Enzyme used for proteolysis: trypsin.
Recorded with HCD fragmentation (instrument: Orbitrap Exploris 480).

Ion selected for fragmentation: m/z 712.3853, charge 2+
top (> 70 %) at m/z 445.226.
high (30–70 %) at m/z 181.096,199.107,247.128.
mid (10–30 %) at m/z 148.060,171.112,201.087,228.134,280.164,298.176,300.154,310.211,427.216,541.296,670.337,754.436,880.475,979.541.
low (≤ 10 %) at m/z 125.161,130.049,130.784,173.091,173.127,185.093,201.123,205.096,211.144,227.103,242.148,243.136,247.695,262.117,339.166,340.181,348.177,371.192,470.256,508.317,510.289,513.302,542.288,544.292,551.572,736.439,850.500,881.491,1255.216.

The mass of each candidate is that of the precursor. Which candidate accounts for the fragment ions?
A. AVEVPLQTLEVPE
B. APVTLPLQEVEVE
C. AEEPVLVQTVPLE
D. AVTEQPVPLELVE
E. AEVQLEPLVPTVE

Answer: E
Matched fragment ions of the b and y series: 3 for A, 2 for B, 2 for C, 3 for D and 12 for E.

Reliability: confident
What each peak is:
445.23 y4
199.11 int. PT
247.13 y2
181.10 int. PT-H2O
280.16 int. VPT-H2O
670.34 b6
201.09 b2
979.54 b9
754.44 y7
148.06 y1
298.18 int. VPT
310.21 int. PLV
427.22 y4-H2O
171.11 int. PT-CO
880.48 b8
228.13 int. VQ
541.30 b5
300.15 b3
211.14 int. PL
201.12 int. TV
242.15 int. QL
173.09 a2
470.26 int. EVQL
513.30 a5
371.19 int. QLE
130.05 y1-H2O
173.13 int. TV-CO
348.18 y3
227.10 int. EP
544.29 y5